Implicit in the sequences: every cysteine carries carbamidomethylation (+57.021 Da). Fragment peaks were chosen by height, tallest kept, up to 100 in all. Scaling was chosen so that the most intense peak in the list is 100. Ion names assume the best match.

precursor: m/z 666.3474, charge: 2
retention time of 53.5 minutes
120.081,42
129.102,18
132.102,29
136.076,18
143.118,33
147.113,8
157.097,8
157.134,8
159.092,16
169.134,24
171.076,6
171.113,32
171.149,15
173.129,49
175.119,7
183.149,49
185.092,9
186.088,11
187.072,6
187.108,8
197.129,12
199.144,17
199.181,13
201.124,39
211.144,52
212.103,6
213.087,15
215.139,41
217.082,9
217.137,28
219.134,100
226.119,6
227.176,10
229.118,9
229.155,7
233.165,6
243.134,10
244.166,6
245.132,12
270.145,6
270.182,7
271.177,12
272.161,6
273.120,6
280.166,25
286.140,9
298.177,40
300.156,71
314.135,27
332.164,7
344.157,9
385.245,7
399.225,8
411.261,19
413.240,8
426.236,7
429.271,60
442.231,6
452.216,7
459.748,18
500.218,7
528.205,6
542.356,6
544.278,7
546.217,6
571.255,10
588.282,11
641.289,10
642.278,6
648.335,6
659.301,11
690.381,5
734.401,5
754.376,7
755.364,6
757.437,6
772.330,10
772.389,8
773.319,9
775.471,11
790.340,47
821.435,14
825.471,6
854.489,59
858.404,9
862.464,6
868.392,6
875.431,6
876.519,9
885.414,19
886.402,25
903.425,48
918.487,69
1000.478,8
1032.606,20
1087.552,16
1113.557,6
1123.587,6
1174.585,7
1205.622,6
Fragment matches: {"132.102": "y1", "219.134": "y2", "429.271": "y4", "542.356": "y5", "245.132": "b2", "332.164": "b3", "588.282": "b6", "790.340": "b8", "903.425": "b9", "1000.478": "b10", "1113.557": "b11", "201.124": "y2-H2O", "411.261": "y4-H2O", "500.218": "b5-NH3", "571.255": "b6-NH3", "772.330": "b8-H2O", "773.319": "b8-NH3", "885.414": "b9-H2O", "886.402": "b9-NH3", "217.137": "a2", "875.431": "a9", "273.120": "int. SAN", "280.166": "int. PLS-H2O", "298.177": "int. PLS", "344.157": "int. SANA"}
Peptide call: LMSANASDLPLSI (firm, 99%)
PTMs: none
Elemental formula: C57H98N14O20S
Precursor mass error: -0.0 ppm
Share of listed intensity explained: 34%
Bond coverage: 8 of 12
Protein match: Heat shock 70 kDa protein 4 (HSPA4, P34932)
Location: 276-288
Protein's organism: Homo sapiens
Residues the ladder does not order: L1-M2, A4-A6, S7-D8

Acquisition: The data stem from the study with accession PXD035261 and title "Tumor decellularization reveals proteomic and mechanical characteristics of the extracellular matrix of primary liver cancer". Sampled organism(s): Homo sapiens. Digest: trypsin. Note that the data were acquired on Orbitrap Fusion Lumos with HCD fragmentation.